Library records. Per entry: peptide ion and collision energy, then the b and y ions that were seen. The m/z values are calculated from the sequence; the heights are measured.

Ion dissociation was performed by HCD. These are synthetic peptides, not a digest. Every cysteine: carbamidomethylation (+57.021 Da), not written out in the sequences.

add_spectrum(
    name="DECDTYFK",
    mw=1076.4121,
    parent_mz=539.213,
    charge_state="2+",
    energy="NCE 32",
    mz_array=np.array([147.113,245.077,294.181,405.107,417.179,457.245,558.292,621.182,673.319,833.350,962.392]),
    intensity_array=np.array([0.25,0.34,0.41,0.05,0.08,0.21,0.31,0.02,0.44,1.00,0.01]),
    ion=["y1","b2","y2","b3","y6^2","y3","y4","b5","y5","y6","y7"]
)

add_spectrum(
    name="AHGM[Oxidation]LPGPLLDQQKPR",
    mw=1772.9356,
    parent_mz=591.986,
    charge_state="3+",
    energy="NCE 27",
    mz_array=np.array([175.119,209.103,266.125,272.172,328.696,340.663,386.209,389.189,400.267,413.160,442.751,445.731,502.273,526.244,528.325,547.819,576.330,623.297,624.857,656.384,680.318,681.399,754.916,771.411,783.427,884.495,890.455,997.579,1003.539,1094.632,1118.566,1151.653,1248.706]),
    intensity_array=np.array([0.06,0.97,0.10,0.27,0.07,0.08,0.12,0.16,0.13,0.11,0.18,0.10,0.05,0.35,0.12,0.25,0.10,0.02,1.00,0.23,0.45,0.23,0.07,0.54,0.85,0.28,0.22,0.07,0.05,0.05,0.03,0.06,0.13]),
    ion=["y1","b2","b3","y2","y5^2","b7^2","y6^2","b8^2","y3","b4","y7^2","b9^2","b10^2","b5","y4","y9^2","y10^2","b6","y11^2","y5","b7","y12^2","y13^2","y6","y14^2","y7","b9","y8","b10","y9","b11","y10","y11"]
)

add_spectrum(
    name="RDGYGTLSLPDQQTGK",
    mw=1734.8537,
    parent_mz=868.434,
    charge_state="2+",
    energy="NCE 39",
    mz_array=np.array([147.113,204.134,272.135,305.182,433.241,549.242,561.299,650.289,676.326,763.373,773.379,850.405,963.489,1175.569,1303.628,1431.686]),
    intensity_array=np.array([0.31,0.42,0.21,0.43,0.06,0.07,0.07,0.15,0.05,0.21,0.20,0.63,0.66,1.00,0.15,0.04]),
    ion=["y1","y2","b2","y3","y4","b5","y5","b6","y6","b7","y7","b8","b9","b11","b12","b13"]
)

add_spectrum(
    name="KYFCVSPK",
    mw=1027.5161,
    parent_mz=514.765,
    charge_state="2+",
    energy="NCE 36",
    mz_array=np.array([147.113,244.166,292.166,331.198,393.186,430.266,439.234,590.297,599.265,698.333,737.365,785.365,882.418,900.428]),
    intensity_array=np.array([0.24,1.00,0.08,0.65,0.03,0.14,0.06,0.32,0.07,0.06,0.80,0.07,0.04,0.62]),
    ion=["y1","y2","b2","y3","b6^2","y4","b3","y5","b4","b5","y6","b6","b7","y7"]
)

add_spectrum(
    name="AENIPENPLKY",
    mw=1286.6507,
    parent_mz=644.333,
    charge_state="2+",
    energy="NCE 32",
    mz_array=np.array([182.081,201.087,310.176,315.130,382.203,423.260,428.214,430.729,520.313,634.356,763.398,768.352,860.451,973.535,1087.578]),
    intensity_array=np.array([0.02,0.38,0.13,0.83,0.02,0.01,0.07,0.05,0.23,0.09,0.03,0.02,1.00,0.05,0.07]),
    ion=["y1","b2","y2","b3","y6^2","y3","b4","y7^2","y4","y5","y6","b7","y7","y8","y9"]
)